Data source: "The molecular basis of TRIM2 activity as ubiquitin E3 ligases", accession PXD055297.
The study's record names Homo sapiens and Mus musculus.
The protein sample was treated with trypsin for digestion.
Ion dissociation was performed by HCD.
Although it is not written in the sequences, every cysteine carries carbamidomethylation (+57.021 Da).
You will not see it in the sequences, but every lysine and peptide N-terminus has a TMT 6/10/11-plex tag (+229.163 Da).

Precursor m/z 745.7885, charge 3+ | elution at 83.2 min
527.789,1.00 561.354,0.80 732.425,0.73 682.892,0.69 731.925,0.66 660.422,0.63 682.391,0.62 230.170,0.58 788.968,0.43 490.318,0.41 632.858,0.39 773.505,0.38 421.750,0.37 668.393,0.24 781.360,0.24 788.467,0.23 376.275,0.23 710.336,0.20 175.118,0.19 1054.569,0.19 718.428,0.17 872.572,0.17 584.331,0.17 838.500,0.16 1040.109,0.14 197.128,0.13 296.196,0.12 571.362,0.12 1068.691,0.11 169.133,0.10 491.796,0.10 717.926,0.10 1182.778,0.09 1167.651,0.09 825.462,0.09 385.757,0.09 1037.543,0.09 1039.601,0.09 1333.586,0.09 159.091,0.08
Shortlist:
#1 LLDRDPDLPVVIVANK, 0.99
Modifications: only the fixed ones
Theoretical neutral mass: 2234.3404 Da
Error: +1.5 ppm
Share of listed intensity explained: 83%
Backbone bonds with an ion: 11 of 15
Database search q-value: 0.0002
Organism: Mus musculus
Residues the ladder does not order: L1-D3, R4-D5, P6-D7
Identified fragments:
169.133	int PV-CO
197.128	int PV
230.170	cleaved tag
296.196	int PVV
376.275	y1
421.750	b5^2
490.318	y2
527.789	b7^2
561.354	y3
571.362	b3
584.331	b8^2
632.858	b9^2
660.422	y4
682.391	b10^2
682.892	b10^2 13C
731.925	b11^2
732.425	b11^2 13C
773.505	y5
788.467	b12^2
788.968	b12^2 13C
825.462	b5-NH3
872.572	y6
1037.543	b7-NH3
1054.569	b7
1068.691	y8
1167.651	b8